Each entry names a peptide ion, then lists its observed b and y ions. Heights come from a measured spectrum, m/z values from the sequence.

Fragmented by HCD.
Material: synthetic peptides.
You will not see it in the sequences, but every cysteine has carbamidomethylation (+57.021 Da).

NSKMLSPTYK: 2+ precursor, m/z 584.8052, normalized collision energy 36
147.11 | 100 = y1
310.18 | 60 = y2
330.18 | 10 = b3
461.22 | 17 = b4
484.27 | 16 = y8(2+)
508.28 | 66 = y4
595.31 | 66 = y5
661.33 | 14 = b6
708.39 | 50 = y6

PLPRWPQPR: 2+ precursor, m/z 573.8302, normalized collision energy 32
175.12 | 61 = y1
211.14 | 47 = b2
272.17 | 16 = y2
400.23 | 4 = y3
438.25 | 5 = b7(2+)
464.30 | 18 = b4
468.76 | 100 = y7(2+)
497.28 | 30 = y4
525.30 | 13 = y8(2+)
650.38 | 8 = b5
683.36 | 46 = y5
839.46 | 4 = y6
875.49 | 39 = b7
936.52 | 13 = y7
972.54 | 11 = b8

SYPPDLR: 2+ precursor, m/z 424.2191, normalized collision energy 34
175.12 | 14 = y1
250.65 | 15 = y4(2+)
251.10 | 5 = b2
288.20 | 100 = y2
299.17 | 45 = y5(2+)
403.23 | 9 = y3
500.28 | 61 = y4
597.34 | 59 = y5

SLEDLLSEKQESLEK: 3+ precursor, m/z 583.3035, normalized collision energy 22
147.11 | 1 = y1
201.12 | 33 = b2
276.16 | 1 = y2
330.17 | 3 = b3
367.19 | 1 = y6(2+)
389.24 | 1 = y3
431.24 | 1 = y7(2+)
445.19 | 1 = b4
476.27 | 1 = y4
495.76 | 1 = y8(2+)
539.27 | 6 = y9(2+)
558.28 | 1 = b5
572.30 | 1 = b10(2+)
595.82 | 6 = y10(2+)
605.31 | 1 = y5
636.82 | 1 = b11(2+)
652.36 | 4 = y11(2+)
671.36 | 1 = b6
680.34 | 1 = b12(2+)
709.87 | 17 = y12(2+)
733.37 | 1 = y6
758.39 | 1 = b7
774.39 | 100 = y13(2+)
830.94 | 2 = y14(2+)
861.47 | 1 = y7
990.51 | 1 = y8
1015.53 | 1 = b9
1077.54 | 1 = y9
1190.63 | 1 = y10
1272.63 | 1 = b11

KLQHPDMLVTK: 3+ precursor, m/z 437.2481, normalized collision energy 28
147.11 | 34 = y1
242.19 | 2 = b2
248.16 | 27 = y2
254.16 | 5 = b4(2+)
347.23 | 9 = y3
360.20 | 12 = b6(2+)
370.24 | 6 = b3
402.22 | 100 = y7(2+)
425.72 | 13 = b7(2+)
460.31 | 6 = y4
470.75 | 17 = y8(2+)
482.26 | 27 = b8(2+)
507.30 | 41 = b4
531.79 | 7 = b9(2+)
534.78 | 5 = y9(2+)
582.32 | 4 = b10(2+)
591.32 | 40 = y10(2+)
706.38 | 30 = y6
803.43 | 36 = y7
850.42 | 8 = b7
940.49 | 8 = y8
963.51 | 11 = b8
1062.58 | 4 = b9

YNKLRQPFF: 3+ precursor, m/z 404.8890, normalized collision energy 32
136.07 | 100 = Y immonium
166.09 | 82 = y1
278.11 | 7 = b2
313.15 | 4 = y2
338.20 | 6 = b5(2+)
402.23 | 26 = b6(2+)
410.21 | 2 = y3
450.76 | 4 = b7(2+)
468.28 | 2 = y7(2+)
675.39 | 7 = b5
694.37 | 4 = y5
803.45 | 6 = b6
807.45 | 6 = y6

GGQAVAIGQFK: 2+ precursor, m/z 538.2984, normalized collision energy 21
147.11 | 21 = y1
243.11 | 27 = b3
294.18 | 14 = y2
314.15 | 43 = b4
413.21 | 48 = b5
479.26 | 58 = y4
481.28 | 28 = y9(2+)
484.25 | 40 = b6
592.35 | 38 = y5
597.34 | 29 = b7
663.38 | 100 = y6
762.45 | 41 = y7
833.49 | 20 = y8

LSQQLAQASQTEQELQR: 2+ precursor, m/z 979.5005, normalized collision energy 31
175.12 | 16 = y1
201.12 | 5 = b2
303.18 | 16 = y2
329.18 | 9 = b3
416.26 | 18 = y3
457.24 | 48 = b4
545.30 | 18 = y4
570.32 | 22 = b5
641.36 | 18 = b6
673.36 | 26 = y5
769.42 | 9 = b7
802.41 | 19 = y6
840.46 | 11 = b8
879.44 | 2 = y15(2+)
903.45 | 36 = y7
927.49 | 1 = b9
1031.51 | 26 = y8
1055.55 | 1 = b10
1118.54 | 99 = y9
1189.58 | 100 = y10
1317.64 | 67 = y11
1388.68 | 90 = y12
1501.76 | 28 = y13
1629.82 | 3 = y14

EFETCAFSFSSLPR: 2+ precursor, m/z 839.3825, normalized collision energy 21
175.12 | 3 = y1
272.17 | 100 = y2
277.12 | 20 = b2
385.26 | 19 = y3
406.16 | 22 = b3
472.29 | 23 = y4
507.21 | 12 = b4
559.32 | 51 = y5
586.28 | 8 = y10(2+)
636.81 | 15 = y11(2+)
667.24 | 11 = b5
701.33 | 13 = y12(2+)
706.39 | 37 = y6
738.28 | 20 = b6
774.86 | 4 = y13(2+)
793.42 | 100 = y7
885.34 | 18 = b7
940.49 | 76 = y8
972.38 | 6 = b8
1011.53 | 54 = y9
1119.45 | 5 = b9
1171.56 | 42 = y10
1206.48 | 4 = b10
1272.60 | 38 = y11
1293.51 | 2 = b11
1401.65 | 12 = y12
1406.59 | 6 = b12
1503.65 | 1 = b13

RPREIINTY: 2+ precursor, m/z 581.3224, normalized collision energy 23
182.08 | 69 = y1
254.16 | 87 = b2
283.13 | 41 = y2
326.70 | 17 = b5(2+)
383.24 | 18 = b6(2+)
410.26 | 29 = b3
440.26 | 51 = b7(2+)
490.79 | 100 = b8(2+)
539.30 | 33 = b4
623.34 | 33 = y5
908.48 | 79 = y7
1005.54 | 57 = y8

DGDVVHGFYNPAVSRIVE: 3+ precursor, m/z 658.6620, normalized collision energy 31
148.06 | 19 = y1
173.06 | 5 = b2
247.13 | 8 = y2
288.08 | 17 = b3
340.65 | 1 = b7(2+)
351.71 | 2 = y6(2+)
360.21 | 1 = y3
387.15 | 8 = b4
414.19 | 2 = b8(2+)
435.76 | 65 = y8(2+)
486.22 | 3 = b5
492.78 | 1 = y9(2+)
495.72 | 3 = b9(2+)
516.31 | 6 = y4
552.74 | 13 = b10(2+)
601.27 | 7 = b11(2+)
603.35 | 51 = y5
623.28 | 11 = b6
636.79 | 2 = b12(2+)
676.35 | 1 = y12(2+)
680.30 | 7 = b7
702.41 | 100 = y6
744.88 | 2 = y13(2+)
773.45 | 33 = y7
794.42 | 1 = y14(2+)
807.89 | 5 = b15(2+)
827.37 | 20 = b8
864.43 | 5 = b16(2+)
870.50 | 45 = y8
901.47 | 1 = y16(2+)
913.96 | 3 = b17(2+)
984.55 | 2 = y9
990.43 | 19 = b9
1104.47 | 41 = b10
1147.61 | 1 = y10
1272.56 | 2 = b12

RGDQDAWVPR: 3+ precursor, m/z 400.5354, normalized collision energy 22
136.59 | 1 = y2(2+)
175.12 | 7 = y1
186.12 | 3 = y3(2+)
214.13 | 1 = b2
229.11 | 3 = b4(2+)
272.17 | 46 = y2
279.16 | 11 = y4(2+)
286.62 | 15 = b5(2+)
314.68 | 2 = y5(2+)
322.14 | 2 = b6(2+)
329.16 | 8 = b3
371.24 | 58 = y3
415.18 | 5 = b7(2+)
457.22 | 17 = b4
493.74 | 2 = y8(2+)
557.32 | 100 = y4
572.24 | 94 = b5
628.36 | 10 = y5
643.28 | 49 = b6
743.38 | 3 = y6
829.36 | 11 = b7
928.43 | 1 = b8

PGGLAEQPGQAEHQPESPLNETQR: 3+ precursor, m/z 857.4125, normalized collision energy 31
155.08 | 8 = b2
175.12 | 6 = y1
212.10 | 26 = b3
325.19 | 21 = b4
396.22 | 16 = b5
404.23 | 5 = y3
429.23 | 2 = y7(2+)
472.74 | 1 = y8(2+)
525.27 | 12 = b6
533.27 | 2 = y4
585.79 | 6 = y10(2+)
636.80 | 9 = b13(2+)
647.31 | 4 = y5
653.33 | 18 = b7
700.83 | 17 = b14(2+)
718.35 | 6 = y12(2+)
750.38 | 3 = b8
760.39 | 2 = y6
818.39 | 3 = y14(2+)
857.40 | 100 = b17(2+)
910.93 | 2 = y16(2+)
935.46 | 3 = b10
944.48 | 13 = y8
959.46 | 48 = y17(2+)
1023.49 | 3 = y18(2+)
1073.52 | 4 = y9
1088.01 | 6 = y19(2+)
1123.53 | 14 = y20(2+)
1135.54 | 6 = b12
1170.57 | 76 = y10
1208.58 | 3 = y22(2+)
1237.09 | 6 = y23(2+)
1272.60 | 5 = b13
1298.63 | 8 = y11
1400.66 | 2 = b14
1435.69 | 4 = y12
1564.73 | 2 = y13
1635.77 | 2 = y14